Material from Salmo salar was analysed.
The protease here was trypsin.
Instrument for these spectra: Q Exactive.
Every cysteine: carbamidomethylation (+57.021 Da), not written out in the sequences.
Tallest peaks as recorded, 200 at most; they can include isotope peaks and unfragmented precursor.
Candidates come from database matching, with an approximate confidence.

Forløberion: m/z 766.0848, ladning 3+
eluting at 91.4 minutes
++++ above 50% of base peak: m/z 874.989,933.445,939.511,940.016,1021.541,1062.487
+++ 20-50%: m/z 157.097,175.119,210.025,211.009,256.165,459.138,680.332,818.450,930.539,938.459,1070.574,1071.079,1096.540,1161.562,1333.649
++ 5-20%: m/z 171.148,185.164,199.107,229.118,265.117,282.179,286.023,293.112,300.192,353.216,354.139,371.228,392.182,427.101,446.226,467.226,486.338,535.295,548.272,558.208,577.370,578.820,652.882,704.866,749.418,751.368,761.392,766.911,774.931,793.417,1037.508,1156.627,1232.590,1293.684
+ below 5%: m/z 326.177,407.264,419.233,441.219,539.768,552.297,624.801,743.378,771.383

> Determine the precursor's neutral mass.
Applying (m/z − 1.00728) × 3 yields 2295.233 Da.

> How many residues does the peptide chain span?
19 amino acid residues.

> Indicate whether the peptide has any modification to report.
Yes. Modification list: carbamylation on the N-terminus.

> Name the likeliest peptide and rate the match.
[Carbamyl]-LVYEISVRHPESSQQVILR (prob. 85%)

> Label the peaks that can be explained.
157.097 [b1], 175.119 [y1], 256.165 [b2], 282.179 [int(ISV-H2O)], 300.192 [int(ISV)], 392.182 [int(VYE)], 419.233 [b3], 548.272 [b4], 578.820 [y10++], 774.931 [y13++], 818.450 [y14++], 874.989 [y15++], 930.539 [y8], 939.511 [y16++], 940.016 [y16++ iso1], 1070.574 [y18++], 1071.079 [y18++ iso1], 1156.627 [y10], 1293.684 [y11]

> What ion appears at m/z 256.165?
mz=256.165; ion=b2; description=the first 2 residues (LV), charge 1+

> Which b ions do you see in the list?
b1, b2, b3 and b4.

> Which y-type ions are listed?
y1, y8, y10, y11, y13, y14, y15, y16 and y18.